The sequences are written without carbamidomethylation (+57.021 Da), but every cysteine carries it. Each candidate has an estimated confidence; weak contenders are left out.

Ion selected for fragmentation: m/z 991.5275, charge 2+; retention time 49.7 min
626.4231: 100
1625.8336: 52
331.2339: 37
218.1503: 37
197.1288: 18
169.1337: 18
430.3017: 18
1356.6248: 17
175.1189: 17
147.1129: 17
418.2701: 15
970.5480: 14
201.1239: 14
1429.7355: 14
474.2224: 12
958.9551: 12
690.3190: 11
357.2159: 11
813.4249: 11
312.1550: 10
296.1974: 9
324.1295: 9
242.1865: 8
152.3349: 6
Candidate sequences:
#1 DLKPVDTENGTADPVVLAK (confidence 0.90)
Modifications: none
Error: +1.8 ppm
Cleavages seen: 8 of 18
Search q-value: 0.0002
From protein: C2 domain-containing protein (PANT1444_LOCUS6956, A0A7S0HGU0)
Organism: Phaeocystis antarctica
Observed mass: 1981.040 Da
Order taken from the database: D1-K3, P4-V5, D6-N9, G10-D13, P14-V15
What each peak is: 626.4231 (y6); 1625.8336 (y16); 331.2339 (y3); 218.1503 (y2); 197.1288 (PV internal); 169.1337 (PV-CO internal); 430.3017 (y4); 1356.6248 (b13); 147.1129 (y1); 970.5480 (y10); 201.1239 (a2); 1429.7355 (y14); 357.2159 (b3); 813.4249 (y16^2); 312.1550 (PVD internal); 296.1974 (PVV internal); 242.1865 (LK internal)

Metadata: Species sampled: Phaeocystis antarctica. Digestion was done with trypsin. These spectra were measured on Q Exactive.